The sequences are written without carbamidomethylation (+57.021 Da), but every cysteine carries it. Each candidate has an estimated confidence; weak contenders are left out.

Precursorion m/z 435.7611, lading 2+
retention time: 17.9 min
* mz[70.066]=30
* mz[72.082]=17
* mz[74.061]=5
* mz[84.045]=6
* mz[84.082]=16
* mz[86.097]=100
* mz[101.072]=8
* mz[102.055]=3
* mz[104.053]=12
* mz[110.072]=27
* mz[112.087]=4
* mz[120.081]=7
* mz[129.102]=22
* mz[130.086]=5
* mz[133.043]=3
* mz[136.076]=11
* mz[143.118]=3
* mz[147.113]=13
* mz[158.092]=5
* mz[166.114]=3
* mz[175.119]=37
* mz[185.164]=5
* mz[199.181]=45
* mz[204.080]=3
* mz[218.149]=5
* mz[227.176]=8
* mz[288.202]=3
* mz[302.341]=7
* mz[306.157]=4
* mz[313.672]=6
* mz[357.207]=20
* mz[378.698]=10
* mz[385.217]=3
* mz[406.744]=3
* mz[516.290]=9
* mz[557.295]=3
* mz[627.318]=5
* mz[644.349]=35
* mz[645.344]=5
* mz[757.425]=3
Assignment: LIQNNLR [99%]
Modified residues: none | Formula: C37H67N13O11 | Calculated monoisotopic mass: 869.5083 Da | Precursor mass error: -0.7 ppm | Share of listed intensity explained: 52% | Backbone bonds with an ion: 5 of 6 | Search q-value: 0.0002 | Protein match: Putative FYVE zinc finger protein (QR46_1299, A0A132NXC6)
Peak identities: 84.05 imm Q-NH3 | 86.10 imm L/I | 101.07 imm Q | 112.09 imm R-NH3 | 158.09 y1-NH3 | 175.12 y1 | 199.18 a2 | 227.18 b2 | 288.20 y2 | 385.22 y3-NH3 | 516.29 y4 | 627.32 y5-NH3 | 644.35 y5 | 757.43 y6

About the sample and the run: Species of origin: Giardia duodenalis assemblage B. Cleaved with trypsin. Measured on Q Exactive HF (HCD).